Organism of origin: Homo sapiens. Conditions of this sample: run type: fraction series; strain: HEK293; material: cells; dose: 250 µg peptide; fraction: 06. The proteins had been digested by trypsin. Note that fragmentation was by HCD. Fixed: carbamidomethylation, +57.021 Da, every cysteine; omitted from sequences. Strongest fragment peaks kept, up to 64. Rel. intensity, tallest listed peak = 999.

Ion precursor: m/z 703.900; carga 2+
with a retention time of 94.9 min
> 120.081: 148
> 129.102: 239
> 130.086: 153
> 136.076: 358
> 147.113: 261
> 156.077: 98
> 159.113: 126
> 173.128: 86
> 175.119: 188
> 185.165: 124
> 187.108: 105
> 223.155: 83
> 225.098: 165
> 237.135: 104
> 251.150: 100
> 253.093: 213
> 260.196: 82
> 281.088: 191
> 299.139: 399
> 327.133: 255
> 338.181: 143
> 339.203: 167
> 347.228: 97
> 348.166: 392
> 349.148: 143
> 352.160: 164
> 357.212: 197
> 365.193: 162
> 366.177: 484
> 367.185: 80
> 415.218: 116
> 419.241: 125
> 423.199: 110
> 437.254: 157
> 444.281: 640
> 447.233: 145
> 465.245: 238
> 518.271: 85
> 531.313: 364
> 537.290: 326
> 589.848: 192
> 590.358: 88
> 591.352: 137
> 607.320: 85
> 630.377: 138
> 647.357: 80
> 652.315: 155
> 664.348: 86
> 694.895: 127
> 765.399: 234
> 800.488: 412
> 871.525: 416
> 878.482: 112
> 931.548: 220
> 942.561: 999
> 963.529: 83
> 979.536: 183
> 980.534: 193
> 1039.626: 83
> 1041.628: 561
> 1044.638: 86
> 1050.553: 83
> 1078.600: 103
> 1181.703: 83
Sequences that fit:
* LN[+0.9840]HVAAGLVSPSLK (99%)
Monoisotopic mass: 1405.7929 Da
Backbone bonds with an ion: 13 of 13
Neutral mass: 1405.785 Da
Residues the ladder does not order: none
What each peak is: y10 (942.561), y4 (444.281), y11 (1041.628), b3 (366.177), y9 (871.525), y8 (800.488), b3-H2O (348.166), y5 (531.313), y1 (147.113), y1-H2O (129.102), b4 (465.245), int N[+0.9840]H (253.093), int GLVS (357.212), y12++ (589.848), int N[+0.9840]H-CO (225.098), int N[+0.9840]HV (352.160), a4 (437.254), y1-NH3 (130.086), b4-H2O (447.233), b3-NH3 (349.148), a3 (338.181), y6 (630.377), p-H2O++ (694.895), int VS-CO (159.113), int N[+0.9840]HVA (423.199), int VS (187.108), int HV (237.135), y3 (347.228), b7 (664.348), b5-H2O (518.271), b6 (607.320), b10 (963.529), y2 (260.196), y13++ (647.357)